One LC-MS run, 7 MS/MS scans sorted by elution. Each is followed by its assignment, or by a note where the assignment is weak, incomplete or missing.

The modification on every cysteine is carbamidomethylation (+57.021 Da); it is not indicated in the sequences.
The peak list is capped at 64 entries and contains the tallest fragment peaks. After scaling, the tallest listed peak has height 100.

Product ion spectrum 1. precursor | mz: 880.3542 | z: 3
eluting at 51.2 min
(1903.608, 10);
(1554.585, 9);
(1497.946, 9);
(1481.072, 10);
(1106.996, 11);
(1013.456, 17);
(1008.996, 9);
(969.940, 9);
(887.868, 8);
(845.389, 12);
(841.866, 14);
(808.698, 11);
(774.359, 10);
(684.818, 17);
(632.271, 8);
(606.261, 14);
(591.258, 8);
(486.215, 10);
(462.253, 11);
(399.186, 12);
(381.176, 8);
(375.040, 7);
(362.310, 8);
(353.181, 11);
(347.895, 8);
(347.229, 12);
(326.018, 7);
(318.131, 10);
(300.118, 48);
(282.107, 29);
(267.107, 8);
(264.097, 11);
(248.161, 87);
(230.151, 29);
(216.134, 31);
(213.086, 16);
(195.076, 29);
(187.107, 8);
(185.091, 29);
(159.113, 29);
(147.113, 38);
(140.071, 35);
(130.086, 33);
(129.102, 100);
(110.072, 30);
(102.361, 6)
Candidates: {"ETSVS[Phospho]KEDTDHEEKAS[Phospho]NEDVTK picked at isotope +1": "60%", "ETSVSKEDT[Phospho]DHEEKAS[Phospho]NEDVTK picked at isotope +1": "25%", "ETS[Phospho]VSKEDTDHEEKAS[Phospho]NEDVTK picked at isotope +1": "10%"}
Localization is not certain.
Identified fragments (first sequence):
(1903.608, 10) "?";
(1554.585, 9) "?";
(1497.946, 9) "?";
(1481.072, 10) "?";
(1106.996, 11) "?";
(1013.456, 17) "?";
(1008.996, 9) "?";
(969.940, 9) "?";
(887.868, 8) "?";
(845.389, 12) "y8-H3PO4";
(841.866, 14) "?";
(808.698, 11) "?";
(774.359, 10) "y7-H3PO4";
(684.818, 17) "y12-H3PO4++";
(632.271, 8) "?";
(606.261, 14) "b11-H3PO4++";
(591.258, 8) "?";
(486.215, 10) "b5-H3PO4";
(462.253, 11) "y4";
(399.186, 12) "b4-H2O";
(381.176, 8) "?";
(375.040, 7) "?";
(362.310, 8) "?";
(353.181, 11) "y6++";
(347.895, 8) "?";
(347.229, 12) "y3";
(326.018, 7) "?";
(318.131, 10) "b3";
(300.118, 48) "b3-H2O";
(282.107, 29) "?";
(267.107, 8) "int(HE)";
(264.097, 11) "?";
(248.161, 87) "y2";
(230.151, 29) "y2-H2O";
(216.134, 31) "?";
(213.086, 16) "b2-H2O";
(195.076, 29) "?";
(187.107, 8) "int(SV)";
(185.091, 29) "?";
(159.113, 29) "int(SV-CO)";
(147.113, 38) "y1";
(140.071, 35) "?";
(130.086, 33) "y1-NH3";
(129.102, 100) "y1-H2O";
(110.072, 30) "immonium H";
(102.361, 6) "?"

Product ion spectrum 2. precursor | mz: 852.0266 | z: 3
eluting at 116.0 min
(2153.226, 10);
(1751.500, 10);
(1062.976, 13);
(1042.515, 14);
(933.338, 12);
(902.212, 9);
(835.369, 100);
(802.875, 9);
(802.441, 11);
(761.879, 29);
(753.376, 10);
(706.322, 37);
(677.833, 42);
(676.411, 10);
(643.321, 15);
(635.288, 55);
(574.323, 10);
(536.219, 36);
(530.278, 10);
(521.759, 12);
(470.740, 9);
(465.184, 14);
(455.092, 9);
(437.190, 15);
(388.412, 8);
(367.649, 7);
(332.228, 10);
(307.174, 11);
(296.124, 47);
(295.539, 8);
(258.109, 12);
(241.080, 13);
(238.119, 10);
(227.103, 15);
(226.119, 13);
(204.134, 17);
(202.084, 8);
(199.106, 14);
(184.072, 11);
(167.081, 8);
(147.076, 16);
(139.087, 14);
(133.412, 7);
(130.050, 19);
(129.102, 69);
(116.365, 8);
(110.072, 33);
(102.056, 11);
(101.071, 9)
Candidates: {"S[Phospho]GGSGHAVAEPAS[Phospho]PEQELDQNKGK picked at isotope +1": "65%", "SGGS[Phospho]GHAVAEPAS[Phospho]PEQELDQNKGK picked at isotope +1": "35%"}
Localization is not certain.
Identified fragments (first sequence):
(2153.226, 10) "?";
(1751.500, 10) "?";
(1062.976, 13) "?";
(1042.515, 14) "y9-NH3";
(933.338, 12) "b10";
(902.212, 9) "?";
(835.369, 100) "b10-H3PO4";
(802.875, 9) "?";
(802.441, 11) "y7";
(761.879, 29) "y14-H3PO4++";
(753.376, 10) "?";
(706.322, 37) "b9-H3PO4";
(677.833, 42) "y12-H3PO4++";
(676.411, 10) "?";
(643.321, 15) "y11++";
(635.288, 55) "b8-H3PO4";
(574.323, 10) "?";
(536.219, 36) "b7-H3PO4";
(530.278, 10) "y9++";
(521.759, 12) "y9-NH3++";
(470.740, 9) "?";
(465.184, 14) "b6-H3PO4";
(455.092, 9) "?";
(437.190, 15) "?";
(388.412, 8) "?";
(367.649, 7) "?";
(332.228, 10) "y3";
(307.174, 11) "?";
(296.124, 47) "?";
(295.539, 8) "?";
(258.109, 12) "int(EQ)";
(241.080, 13) "?";
(238.119, 10) "?";
(227.103, 15) "int(EP)";
(226.119, 13) "?";
(204.134, 17) "y2";
(202.084, 8) "int(GGS)";
(199.106, 14) "int(EP-CO)";
(184.072, 11) "b3-H3PO4";
(167.081, 8) "?";
(147.076, 16) "?";
(139.087, 14) "?";
(133.412, 7) "?";
(130.050, 19) "?";
(129.102, 69) "y1-H2O";
(116.365, 8) "?";
(110.072, 33) "immonium H";
(102.056, 11) "immonium E";
(101.071, 9) "immonium Q"

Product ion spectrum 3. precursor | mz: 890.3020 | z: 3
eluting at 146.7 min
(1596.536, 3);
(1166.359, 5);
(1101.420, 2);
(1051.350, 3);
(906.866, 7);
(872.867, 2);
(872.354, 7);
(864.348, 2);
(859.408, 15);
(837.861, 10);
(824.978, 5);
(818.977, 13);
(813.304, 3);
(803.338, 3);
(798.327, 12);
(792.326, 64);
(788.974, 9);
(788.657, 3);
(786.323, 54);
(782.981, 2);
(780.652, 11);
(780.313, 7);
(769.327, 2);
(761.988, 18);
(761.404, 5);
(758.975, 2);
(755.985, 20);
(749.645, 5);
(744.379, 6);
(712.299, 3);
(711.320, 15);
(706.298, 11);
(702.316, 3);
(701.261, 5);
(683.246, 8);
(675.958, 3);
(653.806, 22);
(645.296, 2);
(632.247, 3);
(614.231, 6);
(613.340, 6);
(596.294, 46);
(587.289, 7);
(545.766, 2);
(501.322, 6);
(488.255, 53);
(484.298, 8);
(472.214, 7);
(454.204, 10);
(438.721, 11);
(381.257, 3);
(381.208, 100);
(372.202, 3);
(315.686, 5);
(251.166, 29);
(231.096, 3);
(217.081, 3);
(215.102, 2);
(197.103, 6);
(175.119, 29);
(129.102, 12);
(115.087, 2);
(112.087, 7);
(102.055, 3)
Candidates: {"EEGRCS[Phospho]S[Phospho]S[Phospho]DDDTDVDMEGLRR": "99%"}
Theoretical neutral mass: 2667.8857 Da
Intensity explained: 57%
Identified fragments:
(1596.536, 3) "?";
(1166.359, 5) "?";
(1101.420, 2) "?";
(1051.350, 3) "?";
(906.866, 7) "?";
(872.867, 2) "?";
(872.354, 7) "?";
(864.348, 2) "?";
(859.408, 15) "y7-NH3";
(837.861, 10) "?";
(824.978, 5) "?";
(818.977, 13) "?";
(813.304, 3) "?";
(803.338, 3) "y14-H3PO4++";
(798.327, 12) "?";
(792.326, 64) "?";
(788.974, 9) "?";
(788.657, 3) "?";
(786.323, 54) "?";
(782.981, 2) "?";
(780.652, 11) "?";
(780.313, 7) "?";
(769.327, 2) "?";
(761.988, 18) "?";
(761.404, 5) "y6";
(758.975, 2) "?";
(755.985, 20) "?";
(749.645, 5) "?";
(744.379, 6) "y6-NH3";
(712.299, 3) "?";
(711.320, 15) "y12++";
(706.298, 11) "?";
(702.316, 3) "y12-H2O++";
(701.261, 5) "b6-H3PO4";
(683.246, 8) "?";
(675.958, 3) "?";
(653.806, 22) "y11++";
(645.296, 2) "y11-NH3++";
(632.247, 3) "b5";
(614.231, 6) "b5-H2O";
(613.340, 6) "y5-NH3";
(596.294, 46) "y10++";
(587.289, 7) "y10-H2O++";
(545.766, 2) "y9++";
(501.322, 6) "y4";
(488.255, 53) "y8++";
(484.298, 8) "y4-NH3";
(472.214, 7) "b4";
(454.204, 10) "b4-H2O";
(438.721, 11) "y7++";
(381.257, 3) "?";
(381.208, 100) "y6++";
(372.202, 3) "y6-H2O++";
(315.686, 5) "y5++";
(251.166, 29) "y4++";
(231.096, 3) "a2";
(217.081, 3) "int(DT)";
(215.102, 2) "int(DV)";
(197.103, 6) "?";
(175.119, 29) "y1";
(129.102, 12) "?";
(115.087, 2) "?";
(112.087, 7) "immonium R-NH3";
(102.055, 3) "a1"

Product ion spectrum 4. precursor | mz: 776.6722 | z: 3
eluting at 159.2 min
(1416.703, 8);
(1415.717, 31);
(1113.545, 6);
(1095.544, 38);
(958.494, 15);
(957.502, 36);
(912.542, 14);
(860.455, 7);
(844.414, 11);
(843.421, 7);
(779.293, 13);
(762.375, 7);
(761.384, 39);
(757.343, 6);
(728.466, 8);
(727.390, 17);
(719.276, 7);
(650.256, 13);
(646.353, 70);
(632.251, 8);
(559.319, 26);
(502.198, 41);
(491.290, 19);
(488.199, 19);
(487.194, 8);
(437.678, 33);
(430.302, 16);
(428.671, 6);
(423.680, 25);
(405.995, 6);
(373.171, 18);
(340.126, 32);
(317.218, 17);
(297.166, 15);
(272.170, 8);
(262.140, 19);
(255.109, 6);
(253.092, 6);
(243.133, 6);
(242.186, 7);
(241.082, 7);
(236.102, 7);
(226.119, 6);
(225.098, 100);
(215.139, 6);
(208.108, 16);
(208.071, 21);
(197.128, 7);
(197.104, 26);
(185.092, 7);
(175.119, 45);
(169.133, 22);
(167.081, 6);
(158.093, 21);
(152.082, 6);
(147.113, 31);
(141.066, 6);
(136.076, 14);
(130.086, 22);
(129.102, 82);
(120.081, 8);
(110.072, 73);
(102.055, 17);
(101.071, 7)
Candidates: {"SHDFYSHELSS[Phospho]PVDSPSSLR picked at isotope +1": "80%", "SHDFYSHELS[Phospho]SPVDSPSSLR picked at isotope +1": "20%"}
Localization is not certain.
Identified fragments (first sequence):
(1416.703, 8) "?";
(1415.717, 31) "?";
(1113.545, 6) "y11-H3PO4";
(1095.544, 38) "?";
(958.494, 15) "?";
(957.502, 36) "y9";
(912.542, 14) "?";
(860.455, 7) "y8";
(844.414, 11) "?";
(843.421, 7) "y8-NH3";
(779.293, 13) "?";
(762.375, 7) "?";
(761.384, 39) "y7";
(757.343, 6) "?";
(728.466, 8) "?";
(727.390, 17) "?";
(719.276, 7) "b6-H2O";
(650.256, 13) "b5";
(646.353, 70) "y6";
(632.251, 8) "b5-H2O";
(559.319, 26) "y5";
(502.198, 41) "b8++";
(491.290, 19) "?";
(488.199, 19) "?";
(487.194, 8) "b4";
(437.678, 33) "b7++";
(430.302, 16) "?";
(428.671, 6) "b7-H2O++";
(423.680, 25) "?";
(405.995, 6) "?";
(373.171, 18) "?";
(340.126, 32) "b3";
(317.218, 17) "?";
(297.166, 15) "?";
(272.170, 8) "?";
(262.140, 19) "?";
(255.109, 6) "?";
(253.092, 6) "int(HD)";
(243.133, 6) "int(EL)";
(242.186, 7) "?";
(241.082, 7) "?";
(236.102, 7) "?";
(226.119, 6) "?";
(225.098, 100) "b2";
(215.139, 6) "int(EL-CO)";
(208.108, 16) "?";
(208.071, 21) "?";
(197.128, 7) "int(PV)";
(197.104, 26) "a2";
(185.092, 7) "int(SP)";
(175.119, 45) "y1";
(169.133, 22) "int(PV-CO)";
(167.081, 6) "int(SP-H2O)";
(158.093, 21) "y1-NH3";
(152.082, 6) "?";
(147.113, 31) "?";
(141.066, 6) "?";
(136.076, 14) "immonium Y";
(130.086, 22) "?";
(129.102, 82) "?";
(120.081, 8) "immonium F";
(110.072, 73) "immonium H";
(102.055, 17) "immonium E";
(101.071, 7) "?"

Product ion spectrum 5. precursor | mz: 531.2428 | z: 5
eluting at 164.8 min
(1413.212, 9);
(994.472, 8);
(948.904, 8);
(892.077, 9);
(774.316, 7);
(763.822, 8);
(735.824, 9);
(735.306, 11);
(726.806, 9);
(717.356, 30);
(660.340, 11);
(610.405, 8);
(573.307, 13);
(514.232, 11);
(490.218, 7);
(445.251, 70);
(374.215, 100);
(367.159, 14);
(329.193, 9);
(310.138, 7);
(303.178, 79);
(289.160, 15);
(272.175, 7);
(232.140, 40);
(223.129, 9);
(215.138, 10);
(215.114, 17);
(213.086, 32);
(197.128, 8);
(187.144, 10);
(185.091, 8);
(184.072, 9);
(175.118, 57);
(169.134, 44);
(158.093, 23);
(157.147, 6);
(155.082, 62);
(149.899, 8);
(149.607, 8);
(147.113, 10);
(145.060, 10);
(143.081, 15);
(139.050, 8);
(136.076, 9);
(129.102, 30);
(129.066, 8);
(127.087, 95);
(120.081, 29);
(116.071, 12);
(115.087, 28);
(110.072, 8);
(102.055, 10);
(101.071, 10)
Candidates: {"GPPDFSSDEEREPT[Phospho]PVLGSGAAAAGR picked at isotope +2": "35%", "GPPDFSS[Phospho]DEEREPTPVLGSGAAAAGR picked at isotope +2": "30%", "GPPDFS[Phospho]SDEEREPTPVLGSGAAAAGR picked at isotope +2": "25%"}
Localization is not certain.
Identified fragments (first sequence):
(1413.212, 9) "?";
(994.472, 8) "?";
(948.904, 8) "?";
(892.077, 9) "?";
(774.316, 7) "?";
(763.822, 8) "b14-H3PO4++";
(735.824, 9) "?";
(735.306, 11) "?";
(726.806, 9) "?";
(717.356, 30) "y9";
(660.340, 11) "y8";
(610.405, 8) "?";
(573.307, 13) "y7";
(514.232, 11) "b5";
(490.218, 7) "?";
(445.251, 70) "y5";
(374.215, 100) "y4";
(367.159, 14) "b4";
(329.193, 9) "?";
(310.138, 7) "int(PPD)";
(303.178, 79) "y3";
(289.160, 15) "?";
(272.175, 7) "?";
(232.140, 40) "y2";
(223.129, 9) "y5++";
(215.138, 10) "?";
(215.114, 17) "y2-NH3";
(213.086, 32) "int(PD)";
(197.128, 8) "int(PV)";
(187.144, 10) "?";
(185.091, 8) "int(PD-CO)";
(184.072, 9) "?";
(175.118, 57) "y1";
(169.134, 44) "int(PV-CO)";
(158.093, 23) "y1-NH3";
(157.147, 6) "?";
(155.082, 62) "b2";
(149.899, 8) "?";
(149.607, 8) "?";
(147.113, 10) "?";
(145.060, 10) "int(GS)";
(143.081, 15) "int(AA)";
(139.050, 8) "?";
(136.076, 9) "?";
(129.102, 30) "?";
(129.066, 8) "int(GA)";
(127.087, 95) "a2";
(120.081, 29) "immonium F";
(116.071, 12) "?";
(115.087, 28) "int(AA-CO)";
(110.072, 8) "?";
(102.055, 10) "immonium E";
(101.071, 10) "int(GA-CO)"

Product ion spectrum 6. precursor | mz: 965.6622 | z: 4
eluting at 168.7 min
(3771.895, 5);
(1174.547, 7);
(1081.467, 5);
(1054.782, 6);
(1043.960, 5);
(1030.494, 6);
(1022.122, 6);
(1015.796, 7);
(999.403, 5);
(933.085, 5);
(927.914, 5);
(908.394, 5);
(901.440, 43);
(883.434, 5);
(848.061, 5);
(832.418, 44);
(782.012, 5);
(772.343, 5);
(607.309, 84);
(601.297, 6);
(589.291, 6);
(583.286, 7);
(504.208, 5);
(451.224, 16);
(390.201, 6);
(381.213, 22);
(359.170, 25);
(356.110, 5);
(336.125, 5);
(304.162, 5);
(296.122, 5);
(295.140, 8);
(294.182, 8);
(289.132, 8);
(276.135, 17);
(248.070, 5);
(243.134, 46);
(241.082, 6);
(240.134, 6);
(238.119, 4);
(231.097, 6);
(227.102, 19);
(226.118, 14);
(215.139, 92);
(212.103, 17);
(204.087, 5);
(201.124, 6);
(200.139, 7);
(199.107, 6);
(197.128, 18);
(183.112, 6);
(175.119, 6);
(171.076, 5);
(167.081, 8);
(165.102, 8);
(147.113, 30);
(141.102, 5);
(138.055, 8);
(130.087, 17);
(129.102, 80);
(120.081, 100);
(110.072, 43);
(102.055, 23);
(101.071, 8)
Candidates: {"ELFQT[Phospho]PGHTEESM[Oxidation]TDDKITEVSCKS[Phospho]PQPESFK picked at isotope +1": "55%", "ELFQTPGHTEES[Phospho]M[Oxidation]TDDKITEVSCKS[Phospho]PQPESFK picked at isotope +1": "10%", "ELFQTPGHTEESM[Oxidation]TDDKITEVS[Phospho]CKS[Phospho]PQPESFK picked at isotope +1": "10%", "ELFQTPGHT[Phospho]EESM[Oxidation]TDDKITEVSCKS[Phospho]PQPESFK picked at isotope +1": "5%"}
Localization is not certain.
Identified fragments (first sequence):
(3771.895, 5) "?";
(1174.547, 7) "?";
(1081.467, 5) "?";
(1054.782, 6) "?";
(1043.960, 5) "?";
(1030.494, 6) "?";
(1022.122, 6) "?";
(1015.796, 7) "?";
(999.403, 5) "?";
(933.085, 5) "?";
(927.914, 5) "?";
(908.394, 5) "?";
(901.440, 43) "y8-H3PO4";
(883.434, 5) "?";
(848.061, 5) "?";
(832.418, 44) "y7";
(782.012, 5) "?";
(772.343, 5) "?";
(607.309, 84) "y5";
(601.297, 6) "b5-H3PO4";
(589.291, 6) "y5-H2O";
(583.286, 7) "?";
(504.208, 5) "?";
(451.224, 16) "y8-H3PO4++";
(390.201, 6) "b3";
(381.213, 22) "y3";
(359.170, 25) "?";
(356.110, 5) "?";
(336.125, 5) "int(SM[Oxidation]T)";
(304.162, 5) "y5++";
(296.122, 5) "?";
(295.140, 8) "?";
(294.182, 8) "y2";
(289.132, 8) "int(CK)";
(276.135, 17) "int(FQ)";
(248.070, 5) "int(SC)";
(243.134, 46) "b2";
(241.082, 6) "?";
(240.134, 6) "?";
(238.119, 4) "?";
(231.097, 6) "int(TE)";
(227.102, 19) "int(PE)";
(226.118, 14) "int(PQ)";
(215.139, 92) "a2";
(212.103, 17) "?";
(204.087, 5) "?";
(201.124, 6) "?";
(200.139, 7) "?";
(199.107, 6) "int(PE-CO)";
(197.128, 18) "?";
(183.112, 6) "?";
(175.119, 6) "?";
(171.076, 5) "?";
(167.081, 8) "?";
(165.102, 8) "?";
(147.113, 30) "y1";
(141.102, 5) "?";
(138.055, 8) "?";
(130.087, 17) "y1-NH3";
(129.102, 80) "y1-H2O";
(120.081, 100) "immonium F";
(110.072, 43) "immonium H";
(102.055, 23) "a1";
(101.071, 8) "immonium Q"

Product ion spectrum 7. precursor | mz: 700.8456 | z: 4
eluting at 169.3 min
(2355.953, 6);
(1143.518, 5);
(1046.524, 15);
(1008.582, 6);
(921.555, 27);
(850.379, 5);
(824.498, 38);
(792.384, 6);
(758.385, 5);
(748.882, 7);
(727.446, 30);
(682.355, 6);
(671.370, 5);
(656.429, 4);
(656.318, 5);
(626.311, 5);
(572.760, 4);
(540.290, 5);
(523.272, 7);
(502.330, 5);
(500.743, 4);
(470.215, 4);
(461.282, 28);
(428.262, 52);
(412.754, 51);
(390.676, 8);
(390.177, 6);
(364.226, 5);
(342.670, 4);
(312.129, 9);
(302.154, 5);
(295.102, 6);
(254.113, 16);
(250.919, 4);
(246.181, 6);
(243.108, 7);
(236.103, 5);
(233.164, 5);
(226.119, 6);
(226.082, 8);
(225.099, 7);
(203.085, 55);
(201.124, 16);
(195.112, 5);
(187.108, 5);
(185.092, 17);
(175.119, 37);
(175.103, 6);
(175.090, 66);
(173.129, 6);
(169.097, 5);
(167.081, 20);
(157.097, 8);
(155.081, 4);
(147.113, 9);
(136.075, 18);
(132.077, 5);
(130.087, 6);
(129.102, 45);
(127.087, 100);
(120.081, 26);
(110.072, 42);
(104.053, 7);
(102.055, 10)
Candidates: {"NQS[Phospho]PTEAEKPASSSLPSSPPPQLLTR picked at isotope +1": "55%", "NQSPTEAEKPASSS[Phospho]LPSSPPPQLLTR picked at isotope +1": "10%", "NQSPTEAEKPASSSLPS[Phospho]SPPPQLLTR picked at isotope +1": "5%", "NQSPTEAEKPASS[Phospho]SLPSSPPPQLLTR picked at isotope +1": "5%"}
Localization is not certain.
Identified fragments (first sequence):
(2355.953, 6) "?";
(1143.518, 5) "?";
(1046.524, 15) "?";
(1008.582, 6) "y9";
(921.555, 27) "y8";
(850.379, 5) "?";
(824.498, 38) "y7";
(792.384, 6) "?";
(758.385, 5) "?";
(748.882, 7) "?";
(727.446, 30) "y6";
(682.355, 6) "?";
(671.370, 5) "?";
(656.429, 4) "?";
(656.318, 5) "?";
(626.311, 5) "?";
(572.760, 4) "?";
(540.290, 5) "?";
(523.272, 7) "?";
(502.330, 5) "y4";
(500.743, 4) "?";
(470.215, 4) "?";
(461.282, 28) "y8++";
(428.262, 52) "?";
(412.754, 51) "y7++";
(390.676, 8) "?";
(390.177, 6) "?";
(364.226, 5) "y6++";
(342.670, 4) "?";
(312.129, 9) "b3-H3PO4";
(302.154, 5) "?";
(295.102, 6) "?";
(254.113, 16) "?";
(250.919, 4) "?";
(246.181, 6) "?";
(243.108, 7) "b2";
(236.103, 5) "?";
(233.164, 5) "?";
(226.119, 6) "?";
(226.082, 8) "b2-NH3";
(225.099, 7) "b2-H2O";
(203.085, 55) "?";
(201.124, 16) "?";
(195.112, 5) "?";
(187.108, 5) "?";
(185.092, 17) "?";
(175.119, 37) "y1";
(175.103, 6) "?";
(175.090, 66) "?";
(173.129, 6) "?";
(169.097, 5) "?";
(167.081, 20) "?";
(157.097, 8) "?";
(155.081, 4) "?";
(147.113, 9) "?";
(136.075, 18) "?";
(132.077, 5) "?";
(130.087, 6) "?";
(129.102, 45) "?";
(127.087, 100) "?";
(120.081, 26) "?";
(110.072, 42) "?";
(104.053, 7) "?";
(102.055, 10) "immonium E"

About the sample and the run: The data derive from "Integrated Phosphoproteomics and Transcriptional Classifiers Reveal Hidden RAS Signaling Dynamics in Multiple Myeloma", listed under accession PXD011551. Organism: Homo sapiens. Phosphoproteomics of human multiple myeloma cell lines to study RAS-related signaling. Here two lines, MM.1S and AMO-1, are profiled in three biological replicates each, label-free. Experimental condition: health: multiple myeloma; strain: MM.1S; extract: phosphopeptide enrichment (Fe3+-IMAC). Protease for the digest: trypsin. Fragmentation: HCD; instrument: Q Exactive Plus.